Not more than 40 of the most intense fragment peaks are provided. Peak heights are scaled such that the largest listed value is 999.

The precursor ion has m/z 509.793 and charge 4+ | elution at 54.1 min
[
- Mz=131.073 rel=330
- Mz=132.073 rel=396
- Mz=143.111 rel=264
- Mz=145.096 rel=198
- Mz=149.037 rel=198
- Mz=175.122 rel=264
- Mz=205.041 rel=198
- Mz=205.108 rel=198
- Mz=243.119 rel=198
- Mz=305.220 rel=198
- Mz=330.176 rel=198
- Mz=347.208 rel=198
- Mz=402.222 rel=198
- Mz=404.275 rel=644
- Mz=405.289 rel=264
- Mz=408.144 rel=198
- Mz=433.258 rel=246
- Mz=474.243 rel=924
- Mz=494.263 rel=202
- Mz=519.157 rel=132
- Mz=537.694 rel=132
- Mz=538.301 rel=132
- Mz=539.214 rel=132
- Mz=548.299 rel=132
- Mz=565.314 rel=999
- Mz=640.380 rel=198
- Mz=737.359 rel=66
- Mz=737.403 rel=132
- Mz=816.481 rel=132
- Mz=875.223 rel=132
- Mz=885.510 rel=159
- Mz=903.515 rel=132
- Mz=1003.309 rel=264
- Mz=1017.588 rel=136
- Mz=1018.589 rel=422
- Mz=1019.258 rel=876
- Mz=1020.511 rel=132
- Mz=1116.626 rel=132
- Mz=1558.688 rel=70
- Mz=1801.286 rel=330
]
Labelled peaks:
565.314  y5
404.275  b1
175.122  y1
494.263  y4
330.176  y3-NH3
347.208  y3
885.510  b6-H2O
816.481  b5
903.515  b6
1116.626  y10-NH3
Best match: [iTRAQ8plex]-VIGNQSLVNELAFTAR (good, 90%)
Monoisotopic mass: 2035.1369 Da
Backbone bonds with an ion: 7 of 15
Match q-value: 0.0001
Source protein: Delta(3,5)-Delta(2,4)-dienoyl-CoA isomerase, mitochondrial (ECH1, Q13011)
Position in protein: 215-230
Stretches of unproven order: I2-Q5, L7-L11, T14-A15

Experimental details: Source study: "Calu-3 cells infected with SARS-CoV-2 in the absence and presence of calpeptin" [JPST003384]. Source organism: Homo sapiens. Recorded for this sample: strain: Calu-3; material: cells. Proteins were digested with trypsin. Instrument used: TripleTOF 5600.